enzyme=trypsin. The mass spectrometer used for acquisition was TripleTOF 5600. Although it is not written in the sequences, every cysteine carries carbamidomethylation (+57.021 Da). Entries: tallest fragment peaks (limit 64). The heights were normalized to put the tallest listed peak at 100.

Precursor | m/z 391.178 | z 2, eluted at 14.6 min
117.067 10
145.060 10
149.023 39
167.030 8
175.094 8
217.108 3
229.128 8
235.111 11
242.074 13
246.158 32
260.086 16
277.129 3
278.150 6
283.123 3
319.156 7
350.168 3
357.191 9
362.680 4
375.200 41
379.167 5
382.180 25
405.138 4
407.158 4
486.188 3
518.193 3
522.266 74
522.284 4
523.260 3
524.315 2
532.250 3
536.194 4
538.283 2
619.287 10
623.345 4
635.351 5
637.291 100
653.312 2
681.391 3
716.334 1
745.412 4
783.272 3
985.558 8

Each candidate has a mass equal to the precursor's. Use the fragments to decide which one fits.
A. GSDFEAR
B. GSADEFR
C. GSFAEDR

Best fit: A
Matched fragment ions of the b and y series: 9 for A, 3 for B and 3 for C.

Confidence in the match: high, 98%
Fragment assignments: 637.29 = y5, 522.27 = y4, 375.20 = y3, 246.16 = y2, 260.09 = b3, 242.07 = b3-H2O, 619.29 = y5-H2O, 117.07 = a2, 145.06 = b2, 357.19 = y3-H2O, 229.13 = y2-NH3, 319.16 = y5++, 536.19 = b5, 407.16 = b4, 518.19 = b5-H2O